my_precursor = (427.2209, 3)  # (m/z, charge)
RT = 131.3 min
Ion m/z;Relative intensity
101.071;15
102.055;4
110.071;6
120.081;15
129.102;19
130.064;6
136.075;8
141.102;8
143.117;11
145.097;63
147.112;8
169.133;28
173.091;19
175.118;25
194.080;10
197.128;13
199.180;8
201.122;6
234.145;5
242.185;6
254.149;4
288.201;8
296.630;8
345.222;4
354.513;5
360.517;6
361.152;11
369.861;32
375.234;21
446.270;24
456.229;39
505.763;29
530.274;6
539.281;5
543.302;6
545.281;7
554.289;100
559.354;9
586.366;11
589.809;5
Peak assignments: 175.118 -> y1 | 288.201 -> y2 | 375.234 -> y3 | 446.270 -> y4 | 559.354 -> y5 | 456.229 -> y9 2+ | 505.763 -> y10 2+ | 554.289 -> y11 2+ | 369.861 -> y11 3+ | 589.809 -> y12 2+ | 173.091 -> b2 | 545.281 -> y11-H2O 2+ | 145.097 -> a2 | 169.133 -> int. PV-CO | 197.128 -> int. PV | 201.122 -> int. SL | 254.149 -> int. PVG
Call: TAPVGGSELASLR plus a sodium ion in place of a proton (+21.982 Da), site not determined (highly likely)

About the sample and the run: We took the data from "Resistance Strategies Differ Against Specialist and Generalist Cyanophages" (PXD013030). Experimental condition: organism: Synechococcus; treatment: cyanophage infection. Protein cleavage by trypsin. Fragmentation was carried out by HCD, with Q Exactive as the instrument.